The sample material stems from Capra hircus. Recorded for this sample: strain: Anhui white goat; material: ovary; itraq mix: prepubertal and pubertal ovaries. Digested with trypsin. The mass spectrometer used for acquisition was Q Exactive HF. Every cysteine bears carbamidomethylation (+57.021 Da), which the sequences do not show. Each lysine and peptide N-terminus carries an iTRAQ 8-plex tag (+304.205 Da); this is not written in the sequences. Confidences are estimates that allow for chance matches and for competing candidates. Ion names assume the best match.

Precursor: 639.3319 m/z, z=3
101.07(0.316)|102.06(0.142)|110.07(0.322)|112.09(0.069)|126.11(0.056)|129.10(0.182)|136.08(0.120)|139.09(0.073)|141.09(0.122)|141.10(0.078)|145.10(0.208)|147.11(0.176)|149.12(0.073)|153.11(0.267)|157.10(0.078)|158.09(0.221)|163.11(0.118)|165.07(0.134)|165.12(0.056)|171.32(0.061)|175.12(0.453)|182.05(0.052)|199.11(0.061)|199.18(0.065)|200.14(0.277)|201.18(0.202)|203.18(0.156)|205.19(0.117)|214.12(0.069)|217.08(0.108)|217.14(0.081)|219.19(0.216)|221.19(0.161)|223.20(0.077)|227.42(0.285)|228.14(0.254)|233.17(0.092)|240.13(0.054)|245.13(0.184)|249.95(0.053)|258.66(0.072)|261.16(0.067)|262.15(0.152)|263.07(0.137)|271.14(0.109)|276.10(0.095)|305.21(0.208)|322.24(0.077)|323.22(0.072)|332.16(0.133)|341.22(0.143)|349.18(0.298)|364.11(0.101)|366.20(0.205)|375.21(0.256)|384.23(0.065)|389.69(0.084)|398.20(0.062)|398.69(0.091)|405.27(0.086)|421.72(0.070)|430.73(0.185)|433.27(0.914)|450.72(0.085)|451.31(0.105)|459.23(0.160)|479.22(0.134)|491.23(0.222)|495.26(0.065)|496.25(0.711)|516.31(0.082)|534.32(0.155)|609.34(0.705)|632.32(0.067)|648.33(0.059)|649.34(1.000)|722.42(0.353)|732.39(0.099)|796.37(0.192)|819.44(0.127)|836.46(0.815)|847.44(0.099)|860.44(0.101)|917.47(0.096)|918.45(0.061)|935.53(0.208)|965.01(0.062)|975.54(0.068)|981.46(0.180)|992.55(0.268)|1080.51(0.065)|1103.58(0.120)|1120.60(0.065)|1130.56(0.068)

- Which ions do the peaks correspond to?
  101.07 [imm(Q)], 112.09 [imm(R-17)], 129.10 [int. GV-28], 157.10 [int. GV], 158.09 [y1-17], 175.12 [y1], 200.14 [int. NL-28], 214.12 [int. VN], 217.08 [int. TD], 228.14 [int. NL], 233.17 [int. LF-28], 245.13 [y2-17], 261.16 [int. LF], 262.15 [y2], 263.07 [int. DM[Oxidation]], 271.14 [int. GVN], 276.10 [int. M[Oxidation]Q], 305.21 [tag ion], 332.16 [y3-17], 341.22 [int. NLL], 349.18 [y3], 364.11 [int. TDM[Oxidation]], 405.27 [a1], 433.27 [b1], 479.22 [y4-17], 496.25 [y4], 516.31 [b2-18], 534.32 [b2], 609.34 [y5], 632.32 [b3-17], 649.34 [b3], 722.42 [y6], 732.39 [b4-64], 796.37 [b4], 819.44 [y7-17], 836.46 [y7], 860.44 [b5-64], 935.53 [y8], 975.54 [y9-17], 981.46 [b6], 992.55 [y9], 1080.51 [b7], 1103.58 [y10-17], 1120.60 [y10]

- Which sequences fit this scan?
  QTDM[Oxidation]QGVNLLFSSR
Estimated confidence: 0.99
Not ruled out: -

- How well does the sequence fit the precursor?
  Error -2.0 ppm vs. calculated m/z 639.3331.

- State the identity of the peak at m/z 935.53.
  The ion y8 accounts for m/z 935.53: the last 8 residues (VNLLFSSR), charge 1+.

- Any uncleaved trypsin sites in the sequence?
  Missed sites: 0.